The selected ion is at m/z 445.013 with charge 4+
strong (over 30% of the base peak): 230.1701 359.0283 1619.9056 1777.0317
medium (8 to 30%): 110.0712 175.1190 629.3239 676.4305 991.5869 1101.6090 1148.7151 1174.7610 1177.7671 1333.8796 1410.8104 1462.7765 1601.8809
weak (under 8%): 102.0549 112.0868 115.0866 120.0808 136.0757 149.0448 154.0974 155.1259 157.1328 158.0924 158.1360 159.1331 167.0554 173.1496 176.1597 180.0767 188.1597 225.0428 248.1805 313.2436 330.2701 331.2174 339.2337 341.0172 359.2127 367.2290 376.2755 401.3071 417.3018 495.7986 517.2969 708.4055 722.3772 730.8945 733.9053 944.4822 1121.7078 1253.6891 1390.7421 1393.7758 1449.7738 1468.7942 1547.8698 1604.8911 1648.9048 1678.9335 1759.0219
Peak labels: 175.1190: y1+ +R | 676.4305: y4+ +K(tmt)SG | 1148.7151: y6+ +K(tmt)D | 1410.8104: y8+ +FD | 367.2290: b1+ +(tmt)-H | 629.3239: b3+ +FD | 1101.6090: b5+ +K(tmt)D | 158.0924: y1-NH3+ | 1393.7758: y8-NH3+ | 339.2337: a1+ | 1777.0317: precursor+ | 110.0712: H immonium | 112.0868: R-NH3 immonium | 120.0808: F immonium | 230.1701: tag ion
Putative IDs: {"(tmt)-HFDK(tmt)DK(tmt)SGR": "confident"}
Mods: a TMT 6/10/11-plex tag on the N-terminus, a TMT 6/10/11-plex tag on K4 and a TMT 6/10/11-plex tag on K6 | Calculated mass: 1776.0251 Da | Explained intensity: 42% | Cleavages seen: 4 of 8 | Protein: Spectrin alpha chain, non-erythrocytic 1 (SPTAN1, Q13813) | Protein's organism: Homo sapiens | Residues whose order the peaks leave open: F2-D3, K4-D5, K6-G8

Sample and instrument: The sample analysed here came from Homo sapiens. Sample details: material: esophageal biopsy; multiplexed: Barrett's esophagus, paired adjacent normal and non-Barrett's control biopsies. Cleavage enzyme: trypsin. Recorded on Q Exactive HF-X. Where isotope peaks gave a fragment's charge, it was converted to its singly charged m/z.